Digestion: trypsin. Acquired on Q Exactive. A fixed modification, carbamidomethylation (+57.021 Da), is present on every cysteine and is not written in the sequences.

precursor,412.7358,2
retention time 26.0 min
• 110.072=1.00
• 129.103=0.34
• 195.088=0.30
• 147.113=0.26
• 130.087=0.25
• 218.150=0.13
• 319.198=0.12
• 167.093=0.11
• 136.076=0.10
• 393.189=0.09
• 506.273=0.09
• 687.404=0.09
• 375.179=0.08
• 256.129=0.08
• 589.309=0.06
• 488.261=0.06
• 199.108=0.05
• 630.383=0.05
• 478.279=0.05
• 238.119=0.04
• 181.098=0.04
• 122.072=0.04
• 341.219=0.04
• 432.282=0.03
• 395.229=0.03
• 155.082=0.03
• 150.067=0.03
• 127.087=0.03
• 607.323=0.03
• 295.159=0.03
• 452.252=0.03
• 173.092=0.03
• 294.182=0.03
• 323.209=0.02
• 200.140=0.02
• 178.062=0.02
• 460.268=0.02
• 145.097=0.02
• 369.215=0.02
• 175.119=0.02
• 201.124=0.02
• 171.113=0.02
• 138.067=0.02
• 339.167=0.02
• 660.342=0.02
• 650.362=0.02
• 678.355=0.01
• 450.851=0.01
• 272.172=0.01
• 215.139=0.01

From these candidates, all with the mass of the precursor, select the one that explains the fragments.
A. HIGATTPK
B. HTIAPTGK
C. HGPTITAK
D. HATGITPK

C - HGPTITAK. Matched ions (b and y): 3 for A, 3 for B, 11 for C and 3 for D.

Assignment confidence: 0.99
Matched peaks: 110.07 = imm. H; 129.10 = y1-H2O; 195.09 = b2; 147.11 = y1; 130.09 = y1-NH3; 218.15 = y2; 319.20 = y3; 167.09 = a2; 393.19 = b4; 506.27 = b5; 687.40 = y7; 375.18 = b4-H2O; 256.13 = internal GPT; 589.31 = b6-H2O; 488.26 = b5-H2O; 199.11 = internal PT; 630.38 = y6; 478.28 = a5; 238.12 = internal GPT-H2O; 181.10 = internal PT-H2O; 432.28 = y4; 155.08 = internal GP; 127.09 = internal GP-CO; 607.32 = b6; 295.16 = b6-H2O++; 173.09 = internal TA; 200.14 = y2-H2O; 145.10 = internal TA-CO; 369.22 = internal GPTI; 201.12 = y2-NH3; 171.11 = internal PT-CO; 660.34 = b7-H2O; 650.36 = a7; 678.36 = b7; 215.14 = internal TI